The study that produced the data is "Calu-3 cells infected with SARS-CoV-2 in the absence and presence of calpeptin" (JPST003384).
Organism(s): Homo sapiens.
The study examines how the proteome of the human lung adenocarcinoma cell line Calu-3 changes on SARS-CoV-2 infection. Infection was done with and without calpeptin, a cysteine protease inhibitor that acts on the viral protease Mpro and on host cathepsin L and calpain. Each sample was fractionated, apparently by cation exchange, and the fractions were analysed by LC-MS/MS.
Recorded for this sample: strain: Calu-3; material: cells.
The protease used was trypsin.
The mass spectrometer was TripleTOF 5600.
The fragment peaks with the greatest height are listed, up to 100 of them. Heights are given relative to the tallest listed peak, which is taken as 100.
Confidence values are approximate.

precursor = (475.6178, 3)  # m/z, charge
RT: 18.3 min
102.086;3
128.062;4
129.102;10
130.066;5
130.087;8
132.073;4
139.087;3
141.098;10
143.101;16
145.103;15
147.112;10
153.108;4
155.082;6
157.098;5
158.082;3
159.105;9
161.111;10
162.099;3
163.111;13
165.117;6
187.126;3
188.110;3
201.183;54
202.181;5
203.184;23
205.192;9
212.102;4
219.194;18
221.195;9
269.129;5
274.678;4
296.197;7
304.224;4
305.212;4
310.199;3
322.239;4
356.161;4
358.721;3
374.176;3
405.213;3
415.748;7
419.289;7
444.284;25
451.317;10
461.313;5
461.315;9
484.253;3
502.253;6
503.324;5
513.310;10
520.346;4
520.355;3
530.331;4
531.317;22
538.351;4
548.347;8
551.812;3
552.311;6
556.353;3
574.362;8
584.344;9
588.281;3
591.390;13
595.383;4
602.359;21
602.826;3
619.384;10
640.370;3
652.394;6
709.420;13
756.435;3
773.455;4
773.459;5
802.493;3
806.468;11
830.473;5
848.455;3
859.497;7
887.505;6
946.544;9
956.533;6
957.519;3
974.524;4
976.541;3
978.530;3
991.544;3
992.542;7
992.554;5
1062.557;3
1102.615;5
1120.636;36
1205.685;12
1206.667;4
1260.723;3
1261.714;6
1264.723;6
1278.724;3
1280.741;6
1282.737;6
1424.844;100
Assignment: [+304.2054]-RSAPGGGSK[+304.2054], almost certain, 99%
Mods: an iTRAQ 8-plex tag on the N-terminus and an iTRAQ 8-plex tag on K9
Formula: C46[13C]14H105N19[15N]2O18
Explained intensity: 37%
Backbone bonds with an ion: 8 of 8
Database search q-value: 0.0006
Protein match: Nucleophosmin (NPM1, P06748)
Position in protein: 142-150
Observed mass: 1423.832 Da
Order taken from the database: none
Annotated peaks: 1424.844 is prec | 531.317 is b2-NH3 | 602.359 is b3-NH3 | 591.390 is a3 | 709.420 is y5 | 806.468 is y6 | 619.384 is b3 | 451.317 is y1 | 946.544 is y8-H2O | 548.347 is b2 | 415.748 is b6^2 | 859.497 is y7-H2O | 652.394 is y4 | 956.533 is b8-H2O | 887.505 is b7 | 461.313 is b1 | 830.473 is b6 | 538.351 is y2 | 773.455 is b5 | 530.331 is b2-H2O | 274.678 is b2^2 | 595.383 is y3 | 212.102 is int PGG | 520.346 is y2-H2O | 974.524 is b8 | 305.212 is cleaved tag | 310.199 is b3^2 | 520.355 is a2 | 358.721 is b4^2 | 957.519 is b8-NH3 | 756.435 is b5-NH3